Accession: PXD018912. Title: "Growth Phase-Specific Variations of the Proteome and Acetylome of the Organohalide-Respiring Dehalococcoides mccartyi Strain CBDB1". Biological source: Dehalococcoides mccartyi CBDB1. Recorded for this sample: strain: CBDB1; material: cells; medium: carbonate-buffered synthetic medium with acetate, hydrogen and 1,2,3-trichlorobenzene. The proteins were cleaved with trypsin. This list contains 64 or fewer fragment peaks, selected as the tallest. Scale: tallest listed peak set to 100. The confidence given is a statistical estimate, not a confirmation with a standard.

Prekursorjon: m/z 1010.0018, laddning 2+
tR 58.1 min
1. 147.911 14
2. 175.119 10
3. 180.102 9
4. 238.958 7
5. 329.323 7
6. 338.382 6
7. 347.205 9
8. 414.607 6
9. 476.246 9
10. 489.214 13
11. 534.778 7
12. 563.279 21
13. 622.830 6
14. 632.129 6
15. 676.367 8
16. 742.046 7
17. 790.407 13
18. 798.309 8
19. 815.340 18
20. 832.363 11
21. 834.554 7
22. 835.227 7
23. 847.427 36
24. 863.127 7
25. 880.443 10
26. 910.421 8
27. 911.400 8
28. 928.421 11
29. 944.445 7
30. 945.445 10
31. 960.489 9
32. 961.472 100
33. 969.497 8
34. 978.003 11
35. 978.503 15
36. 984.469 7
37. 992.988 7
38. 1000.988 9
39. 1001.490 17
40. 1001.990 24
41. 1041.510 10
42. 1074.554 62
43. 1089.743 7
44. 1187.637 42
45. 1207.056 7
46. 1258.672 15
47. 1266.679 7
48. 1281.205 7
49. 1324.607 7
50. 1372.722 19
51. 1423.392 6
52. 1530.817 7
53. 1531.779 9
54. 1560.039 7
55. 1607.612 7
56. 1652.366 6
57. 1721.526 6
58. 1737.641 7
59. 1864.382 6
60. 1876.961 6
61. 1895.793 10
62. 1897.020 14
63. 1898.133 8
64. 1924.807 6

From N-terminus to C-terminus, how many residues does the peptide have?
Residues: 20.

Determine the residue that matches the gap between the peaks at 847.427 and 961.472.
The spacing of 114.045 matches asparagine (N), whose residue mass is 114.043.

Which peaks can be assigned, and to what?
175.119 = y1; 347.205 = y3; 476.246 = y4; 489.214 = b4; 563.279 = y5; 676.367 = y6; 790.407 = y8; 815.340 = b8-NH3; 832.363 = b8; 847.427 = y9; 928.421 = b9-NH3; 944.445 = y10-NH3; 945.445 = b9; 961.472 = y10; 978.003 = prec-CH4SO 2+; 978.503 = prec-CH4SO 2+ isotope; 1000.988 = prec-H2O 2+; 1001.490 = prec-NH3 2+; 1001.990 = prec-NH3 2+ isotope; 1041.510 = b10-NH3; 1074.554 = y11; 1187.637 = y12; 1258.672 = y13; 1372.722 = y14

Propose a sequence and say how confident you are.
LM[Oxidation]NNGTNALINGGGLSETAR
Probability correct: 0.99
Close rivals: -

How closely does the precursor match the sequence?
Calculated m/z: 1009.9998; error: +2.0 ppm.

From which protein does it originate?
glutamine synthetase (glnA, A0A916NW37), residues 276 to 295.

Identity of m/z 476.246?
m/z 476.246 is labelled y4, which refers to the last 4 residues (ETAR), charge 1+.

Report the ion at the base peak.
Peak at m/z 961.472, assigned y10: the last 10 residues (NGGGLSETAR), charge 1+.